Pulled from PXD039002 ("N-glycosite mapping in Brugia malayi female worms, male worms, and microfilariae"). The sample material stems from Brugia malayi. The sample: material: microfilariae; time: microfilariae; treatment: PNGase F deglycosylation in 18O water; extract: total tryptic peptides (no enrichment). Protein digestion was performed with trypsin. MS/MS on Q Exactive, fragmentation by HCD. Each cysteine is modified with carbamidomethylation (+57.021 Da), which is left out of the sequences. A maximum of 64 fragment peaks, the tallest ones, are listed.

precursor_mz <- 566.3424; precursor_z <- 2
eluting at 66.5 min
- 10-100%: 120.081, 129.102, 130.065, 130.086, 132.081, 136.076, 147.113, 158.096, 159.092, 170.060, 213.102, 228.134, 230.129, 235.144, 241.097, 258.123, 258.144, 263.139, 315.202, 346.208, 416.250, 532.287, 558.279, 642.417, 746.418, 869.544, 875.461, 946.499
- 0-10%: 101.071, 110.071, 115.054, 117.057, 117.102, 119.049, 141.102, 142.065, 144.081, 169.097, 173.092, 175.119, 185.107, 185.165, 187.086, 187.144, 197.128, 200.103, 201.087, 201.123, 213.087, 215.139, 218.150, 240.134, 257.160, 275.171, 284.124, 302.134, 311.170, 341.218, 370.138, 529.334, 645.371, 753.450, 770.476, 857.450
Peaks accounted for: 101.071 -> Imm-Q, 129.102 -> y1-H2O, 130.086 -> y1-NH3, 136.076 -> Imm-Y, 147.113 -> y1, 201.123 -> y2-NH3, 218.150 -> y2, 235.144 -> a2, 263.139 -> b2, 315.202 -> y3, 341.218 -> int(VQL), 416.250 -> y4, 529.334 -> y5, 642.417 -> y6, 753.450 -> y7-NH3, 770.476 -> y7, 869.544 -> y8
Ranking:
* YVVQLLTPAK, 99%
PTMs: none; Theoretical neutral mass: 1130.6699 Da; Mass error: +0.3 ppm; Intensity explained: 32%; Bonds covered: 8 of 9; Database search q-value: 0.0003; From protein: RuvB-like helicase (Bma-ruvb-1, A0A1P6BMC2); Residues whose order the peaks leave open: Y1-V2
Probably mixed in: WAETLWAQK, 2+, precursor 566.79. Ions: 258.123 -> b2, 275.171 -> y2, 346.208 -> y3, 532.287 -> y4, 645.371 -> y5, 746.418 -> y6, 875.461 -> y7, 946.499 -> y8